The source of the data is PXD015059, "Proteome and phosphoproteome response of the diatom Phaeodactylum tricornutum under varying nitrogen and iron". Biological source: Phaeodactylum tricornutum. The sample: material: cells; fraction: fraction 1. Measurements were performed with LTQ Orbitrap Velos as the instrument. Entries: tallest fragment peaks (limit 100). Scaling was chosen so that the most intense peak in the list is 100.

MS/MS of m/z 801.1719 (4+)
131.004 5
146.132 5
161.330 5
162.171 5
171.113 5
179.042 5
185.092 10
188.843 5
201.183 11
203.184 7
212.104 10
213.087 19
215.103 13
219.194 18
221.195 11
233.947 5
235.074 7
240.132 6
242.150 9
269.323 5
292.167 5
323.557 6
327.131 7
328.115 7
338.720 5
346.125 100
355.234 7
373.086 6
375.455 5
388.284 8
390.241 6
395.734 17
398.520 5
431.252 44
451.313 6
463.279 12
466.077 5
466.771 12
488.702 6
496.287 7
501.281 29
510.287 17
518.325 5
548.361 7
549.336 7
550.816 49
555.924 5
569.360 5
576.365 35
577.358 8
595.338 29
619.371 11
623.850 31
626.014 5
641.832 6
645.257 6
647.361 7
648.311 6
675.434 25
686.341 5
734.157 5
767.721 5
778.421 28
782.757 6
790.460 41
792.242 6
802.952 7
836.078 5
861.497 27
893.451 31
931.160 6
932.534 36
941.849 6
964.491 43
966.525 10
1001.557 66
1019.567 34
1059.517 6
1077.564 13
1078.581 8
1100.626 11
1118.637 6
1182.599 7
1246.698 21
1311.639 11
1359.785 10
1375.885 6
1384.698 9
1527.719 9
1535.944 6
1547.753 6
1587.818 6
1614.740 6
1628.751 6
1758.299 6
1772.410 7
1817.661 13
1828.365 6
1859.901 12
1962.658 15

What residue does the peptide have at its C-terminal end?
Aspartate, D.

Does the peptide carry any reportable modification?
Yes, modified as follows: an iTRAQ 8-plex tag on the N-terminus, oxidation on M19 and an iTRAQ 8-plex tag on K23.

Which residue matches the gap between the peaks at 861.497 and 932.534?
Gap of 71.037 observed, consistent with residue mass 71.037 for alanine (A).

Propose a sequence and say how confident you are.
(itraq8)-TGIVDAASVAGLLTTSESM(ox)IADK(itraq8)PDD (99%)

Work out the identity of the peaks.
171.113 int GI | 185.092 int PD-CO | 213.087 int PD | 215.103 int VD | 235.074 int SM(ox) | 242.150 int AGL | 328.115 y3-H2O | 346.125 y3 | 355.234 int AGLL | 463.279 b2 | 576.365 b3 | 619.371 int ADK(itraq8) | 675.434 b4 | 778.421 y4 | 790.460 b5 | 861.497 b6 | 893.451 y5 | 932.534 b7 | 964.491 y6 | 1001.557 b8-H2O | 1019.567 b8 | 1077.564 y7 | 1078.581 y7 isotope | 1100.626 b9-H2O | 1118.637 b9 | 1246.698 b11 | 1311.639 y9 | 1359.785 b12 | 1527.719 y11 | 1628.751 y12